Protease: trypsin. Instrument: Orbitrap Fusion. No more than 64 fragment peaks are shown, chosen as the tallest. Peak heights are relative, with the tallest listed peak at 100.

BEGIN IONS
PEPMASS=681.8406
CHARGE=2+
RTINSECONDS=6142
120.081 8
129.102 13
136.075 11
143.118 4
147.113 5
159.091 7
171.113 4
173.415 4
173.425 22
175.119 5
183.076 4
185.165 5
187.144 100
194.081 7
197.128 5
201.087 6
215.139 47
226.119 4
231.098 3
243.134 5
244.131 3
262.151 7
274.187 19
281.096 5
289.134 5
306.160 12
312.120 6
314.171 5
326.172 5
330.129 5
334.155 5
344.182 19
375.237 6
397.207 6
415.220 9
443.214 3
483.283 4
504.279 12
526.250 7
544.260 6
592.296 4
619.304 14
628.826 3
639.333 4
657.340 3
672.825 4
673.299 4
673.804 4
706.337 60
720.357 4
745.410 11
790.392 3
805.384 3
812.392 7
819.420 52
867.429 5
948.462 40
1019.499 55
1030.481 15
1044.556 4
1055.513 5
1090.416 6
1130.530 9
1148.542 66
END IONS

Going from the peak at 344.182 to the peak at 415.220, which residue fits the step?
For a gap of 71.038, the match is alanine (A), with residue mass 71.037.

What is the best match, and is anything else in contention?
TLEAELSDELSR 99%

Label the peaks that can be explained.
y1 at 175.119; y2 at 262.151; y3 at 375.237; y4 at 504.279; y5 at 619.304; y6 at 706.337; y7 at 819.420; y8 at 948.462; y9 at 1019.499; y10 at 1148.542; b2 at 215.139; b3 at 344.182; b4 at 415.220; b5 at 544.260; b6 at 657.340; y10-H2O at 1130.530; b2-H2O at 197.128; b3-H2O at 326.172; b4-H2O at 397.207; b5-H2O at 526.250; b6-H2O at 639.333; a2 at 187.144; int EA-H2O at 183.076; int EA at 201.087; int LE at 243.134; int EAE-H2O at 312.120; int LEA at 314.171; int EAE at 330.129; int LEAE at 443.214

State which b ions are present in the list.
b2, b3, b4, b5 and b6.

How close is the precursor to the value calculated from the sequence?
Compared with the calculated m/z (681.8410), the error amounts to -0.6 ppm.

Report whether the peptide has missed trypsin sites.
No.